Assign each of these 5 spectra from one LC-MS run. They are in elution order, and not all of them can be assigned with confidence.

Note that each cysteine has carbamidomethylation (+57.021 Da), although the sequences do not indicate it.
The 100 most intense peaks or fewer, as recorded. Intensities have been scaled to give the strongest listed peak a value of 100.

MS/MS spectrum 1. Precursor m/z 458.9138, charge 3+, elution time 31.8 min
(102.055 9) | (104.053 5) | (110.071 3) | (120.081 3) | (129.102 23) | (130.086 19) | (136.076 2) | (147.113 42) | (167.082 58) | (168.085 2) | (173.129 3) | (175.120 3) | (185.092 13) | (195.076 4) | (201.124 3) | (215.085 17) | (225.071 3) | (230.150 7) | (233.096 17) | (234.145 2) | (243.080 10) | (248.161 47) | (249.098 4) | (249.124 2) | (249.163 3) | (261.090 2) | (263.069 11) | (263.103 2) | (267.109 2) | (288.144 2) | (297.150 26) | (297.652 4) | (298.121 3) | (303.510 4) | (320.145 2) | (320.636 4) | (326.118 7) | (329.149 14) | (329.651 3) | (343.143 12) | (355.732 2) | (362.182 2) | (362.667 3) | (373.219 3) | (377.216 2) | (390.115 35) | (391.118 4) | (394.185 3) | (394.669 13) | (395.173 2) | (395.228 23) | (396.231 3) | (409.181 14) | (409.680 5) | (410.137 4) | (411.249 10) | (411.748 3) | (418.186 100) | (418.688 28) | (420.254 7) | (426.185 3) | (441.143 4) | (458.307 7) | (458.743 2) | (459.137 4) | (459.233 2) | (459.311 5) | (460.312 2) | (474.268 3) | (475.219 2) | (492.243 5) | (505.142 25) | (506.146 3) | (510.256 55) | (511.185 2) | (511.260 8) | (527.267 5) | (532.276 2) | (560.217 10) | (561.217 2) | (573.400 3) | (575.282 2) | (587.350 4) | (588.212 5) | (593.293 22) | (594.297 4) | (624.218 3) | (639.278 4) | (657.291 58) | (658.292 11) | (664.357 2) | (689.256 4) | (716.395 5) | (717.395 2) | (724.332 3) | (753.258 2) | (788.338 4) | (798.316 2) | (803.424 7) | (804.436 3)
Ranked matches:
* IN[Deamidated]HNIAALNTHR (15%)
* INHN[Deamidated]IAALNTHR (10%)
* none of these (75%)
Localization is not certain.
Peak identities, taking the likeliest candidate: 110.07: immonium H, 175.12: y_1+, 201.12: a_2+, 297.15: b_5++, 297.65: b_5++ iso1, 527.27: y_4+, 532.28: b_10++, 575.28: b_5-H2O+, 593.29: b_5+, 594.30: b_5+ iso1

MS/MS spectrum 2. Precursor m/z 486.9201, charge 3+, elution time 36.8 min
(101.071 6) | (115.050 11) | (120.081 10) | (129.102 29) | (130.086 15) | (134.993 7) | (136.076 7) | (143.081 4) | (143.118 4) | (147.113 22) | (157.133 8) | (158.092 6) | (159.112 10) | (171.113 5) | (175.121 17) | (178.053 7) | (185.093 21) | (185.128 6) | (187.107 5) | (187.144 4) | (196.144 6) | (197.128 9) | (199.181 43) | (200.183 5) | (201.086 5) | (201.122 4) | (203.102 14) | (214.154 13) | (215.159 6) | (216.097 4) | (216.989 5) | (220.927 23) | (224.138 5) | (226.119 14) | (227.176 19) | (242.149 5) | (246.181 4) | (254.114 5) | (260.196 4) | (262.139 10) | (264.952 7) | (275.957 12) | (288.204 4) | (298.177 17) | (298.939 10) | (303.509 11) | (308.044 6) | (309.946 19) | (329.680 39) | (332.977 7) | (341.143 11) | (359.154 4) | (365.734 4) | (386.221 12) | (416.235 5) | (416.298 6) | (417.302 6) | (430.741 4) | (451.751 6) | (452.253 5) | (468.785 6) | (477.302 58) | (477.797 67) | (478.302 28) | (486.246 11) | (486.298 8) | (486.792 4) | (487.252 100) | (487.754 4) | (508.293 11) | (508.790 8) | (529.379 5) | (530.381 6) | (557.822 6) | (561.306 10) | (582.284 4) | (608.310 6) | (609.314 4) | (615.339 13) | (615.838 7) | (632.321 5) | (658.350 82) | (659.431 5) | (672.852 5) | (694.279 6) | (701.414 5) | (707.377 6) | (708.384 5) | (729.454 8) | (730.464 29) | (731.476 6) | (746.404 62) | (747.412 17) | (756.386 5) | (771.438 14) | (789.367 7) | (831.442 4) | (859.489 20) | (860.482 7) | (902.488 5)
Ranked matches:
* GGN[Deamidated]DVLAAKDDAAIK (90%)
Mods: deamidation on N3
From protein: Peptide ABC transporter substrate-binding protein (KB449_21935, A0ABT6TL90)
Protein positions: 162-176
Residues whose order the peaks leave open: A8-K9, D10-A13
Peak identities: 115.05: b_2+, 129.10: y_1-H2O+, 130.09: y_1-NH3+, 147.11: y_1+, 260.20: y_2+, 416.24: y_8++, 451.75: y_9++, 452.25: y_9++ iso1, 508.29: y_10++, 508.79: y_10++ iso1, 557.82: y_11++, 615.34: y_12++, 615.84: y_12++ iso1, 632.32: y_6+, 672.85: y_13++, 831.44: y_8+, 902.49: y_9+

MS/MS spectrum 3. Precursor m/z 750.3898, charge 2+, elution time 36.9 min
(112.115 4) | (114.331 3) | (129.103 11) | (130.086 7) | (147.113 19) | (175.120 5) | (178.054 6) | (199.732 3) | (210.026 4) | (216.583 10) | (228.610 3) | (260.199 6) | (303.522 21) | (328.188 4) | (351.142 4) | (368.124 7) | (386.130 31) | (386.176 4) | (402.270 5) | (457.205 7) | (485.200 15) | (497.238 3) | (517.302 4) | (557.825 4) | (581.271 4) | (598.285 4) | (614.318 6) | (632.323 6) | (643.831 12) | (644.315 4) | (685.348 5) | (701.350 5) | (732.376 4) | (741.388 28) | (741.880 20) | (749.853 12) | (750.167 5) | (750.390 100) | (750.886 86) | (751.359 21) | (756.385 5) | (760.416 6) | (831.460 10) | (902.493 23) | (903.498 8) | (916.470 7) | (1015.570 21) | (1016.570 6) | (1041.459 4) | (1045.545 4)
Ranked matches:
* [Acetyl]-GGNDVLAAKDDAAIK (85%)
* none of these (15%)
Mods: acetylation on the N-terminus
From protein: Peptide ABC transporter substrate-binding protein (KB449_21935, A0ABT6TL90)
Protein positions: 162-176
Residues whose order the peaks leave open: G1-D4
Peak identities: 129.10: y_1-H2O+, 130.09: y_1-NH3+, 147.11: y_1+, 260.20: y_2+, 328.19: int. DVL, 368.12: b_4-H2O+, 386.13: b_4+, 402.27: y_4+, 457.21: a_5+, 485.20: b_5+, 517.30: y_5+, 557.83: y_11++, 598.29: b_6+, 614.32: y_6-H2O+, 632.32: y_6+, 741.39: precursor-H2O++, 741.88: precursor-NH3++, 750.39: precursor++, 750.89: precursor++ iso1, 760.42: y_7+, 831.46: y_8+, 902.49: y_9+, 903.50: y_9+ iso1, 1015.57: y_10+, 1016.57: y_10+ iso1

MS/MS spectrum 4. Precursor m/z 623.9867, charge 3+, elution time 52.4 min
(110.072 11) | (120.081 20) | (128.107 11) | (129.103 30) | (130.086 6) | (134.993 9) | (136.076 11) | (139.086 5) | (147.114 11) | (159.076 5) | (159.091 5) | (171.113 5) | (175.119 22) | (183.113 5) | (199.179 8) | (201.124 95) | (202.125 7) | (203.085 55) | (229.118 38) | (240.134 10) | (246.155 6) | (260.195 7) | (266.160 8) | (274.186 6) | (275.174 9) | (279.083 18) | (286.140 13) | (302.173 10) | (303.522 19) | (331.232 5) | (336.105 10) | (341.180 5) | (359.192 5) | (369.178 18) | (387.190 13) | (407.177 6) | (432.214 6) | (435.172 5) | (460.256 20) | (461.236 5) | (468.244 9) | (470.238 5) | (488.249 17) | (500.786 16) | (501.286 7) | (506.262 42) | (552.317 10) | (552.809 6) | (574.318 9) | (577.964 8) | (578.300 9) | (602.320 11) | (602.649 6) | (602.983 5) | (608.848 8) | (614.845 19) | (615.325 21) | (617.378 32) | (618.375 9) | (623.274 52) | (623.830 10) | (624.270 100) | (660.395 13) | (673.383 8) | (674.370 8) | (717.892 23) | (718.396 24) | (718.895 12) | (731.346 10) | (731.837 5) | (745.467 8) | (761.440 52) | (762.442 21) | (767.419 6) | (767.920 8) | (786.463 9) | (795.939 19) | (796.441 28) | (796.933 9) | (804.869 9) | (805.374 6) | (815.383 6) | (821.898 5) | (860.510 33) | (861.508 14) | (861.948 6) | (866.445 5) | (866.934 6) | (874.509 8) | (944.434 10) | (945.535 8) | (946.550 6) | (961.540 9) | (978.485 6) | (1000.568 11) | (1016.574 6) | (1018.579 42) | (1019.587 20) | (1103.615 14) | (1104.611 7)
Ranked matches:
* MM[Oxidation]GVSMLSAAEKPVVFR with an M+1 precursor (60%)
* M[Oxidation]MGVSMLSAAEKPVVFR with an M+1 precursor (35%)
Localization is not certain.
From protein: LTA synthase family protein (KB449_17475, A0ABT6TIU6)
Protein positions: 575-591
Peak identities, taking the likeliest candidate: 120.08: immonium F, 175.12: y_1+, 279.08: b_2+, 336.11: b_3+, 407.18: a_4+, 435.17: b_4+, 552.32: y_10++, 602.32: precursor-CH4SO+++, 608.85: y_11++, 617.38: y_5+, 674.37: y_12++, 717.89: y_13++, 718.40: y_13++ iso1, 718.90: y_13++ iso2, 745.47: y_6+, 767.42: y_14++, 767.92: y_14++ iso1, 795.94: y_15++, 796.44: y_15++ iso1, 874.51: y_7+, 945.54: y_8+, 1016.57: y_9+, 1103.62: y_10+, 1104.61: y_10+ iso1

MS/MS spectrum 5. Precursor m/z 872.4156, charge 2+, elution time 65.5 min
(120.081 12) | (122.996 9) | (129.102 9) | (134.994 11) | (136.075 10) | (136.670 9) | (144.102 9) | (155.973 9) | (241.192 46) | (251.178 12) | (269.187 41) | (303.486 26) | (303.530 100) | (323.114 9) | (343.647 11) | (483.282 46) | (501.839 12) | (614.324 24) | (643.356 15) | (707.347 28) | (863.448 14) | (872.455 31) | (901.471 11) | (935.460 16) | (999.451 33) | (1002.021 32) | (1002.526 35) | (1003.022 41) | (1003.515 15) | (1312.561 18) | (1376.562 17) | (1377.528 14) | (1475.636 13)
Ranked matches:
* [Acetyl]-LIVDMMYEGGLASM[Oxidation]R (40%)
* none of these (60%)
Peak identities: 136.08: immonium Y, 241.19: a_2+, 251.18: b_2-H2O+, 269.19: b_2+, 483.28: b_4+, 614.32: b_5+, 643.36: y_7-CH4SO+, 707.35: y_7+, 935.46: y_9-CH4SO+, 999.45: y_9+, 1312.56: y_12-CH4SO+, 1376.56: y_12+, 1475.64: y_13+

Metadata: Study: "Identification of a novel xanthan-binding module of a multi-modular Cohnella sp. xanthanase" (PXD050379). Taxon: Cohnella sp. Culture supernatants in LDS buffer, short NuPAGE run, in-gel trypsin digestion; nanoLC C18 110 min gradient on Q Exactive HF-X, positive DDA HCD; MaxQuant LFQ. Recorded for this sample: strain: 56 VKM B-36720; genome: JAZDQE000000000; material: culture supernatant (secretome); extract: in-gel tryptic digest. Protease: trypsin. The fragmentation method was HCD.